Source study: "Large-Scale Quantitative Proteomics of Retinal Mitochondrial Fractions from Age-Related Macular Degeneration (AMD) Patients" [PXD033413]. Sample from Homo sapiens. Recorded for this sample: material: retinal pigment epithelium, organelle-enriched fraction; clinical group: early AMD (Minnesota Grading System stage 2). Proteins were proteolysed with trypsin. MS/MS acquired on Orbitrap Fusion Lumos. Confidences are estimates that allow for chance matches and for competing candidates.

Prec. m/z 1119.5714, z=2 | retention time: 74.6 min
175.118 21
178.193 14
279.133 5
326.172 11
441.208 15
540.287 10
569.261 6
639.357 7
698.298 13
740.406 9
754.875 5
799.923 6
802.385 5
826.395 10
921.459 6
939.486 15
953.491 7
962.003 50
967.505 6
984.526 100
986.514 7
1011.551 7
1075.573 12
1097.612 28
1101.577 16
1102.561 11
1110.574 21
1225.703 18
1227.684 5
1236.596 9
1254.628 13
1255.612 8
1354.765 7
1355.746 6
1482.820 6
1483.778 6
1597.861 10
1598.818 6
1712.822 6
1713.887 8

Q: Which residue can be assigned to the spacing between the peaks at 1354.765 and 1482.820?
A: The difference is 128.055, which corresponds to glutamine (Q), residue mass 128.059.

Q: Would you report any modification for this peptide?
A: The answer is no.

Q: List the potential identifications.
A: ESVPLDDQEKLPFTVVHER
Confidence: 99%

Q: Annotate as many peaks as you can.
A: y1+ 175.118; internal PLD 326.172; y4+ 540.287; internal PLDDQ 569.261; y5+ 639.357; internal PLDDQE 698.298; y6+ 740.406; y16-NH3++ 953.491; y16++ 962.003; y8-NH3+ 967.505; y8+ 984.526; y17++ 1011.551; y9+ 1097.612; prec-H2O++ 1110.574; y10+ 1225.703; b11-H2O+ 1236.596; b11+ 1254.628; y11+ 1354.765; y12+ 1482.820; y13+ 1597.861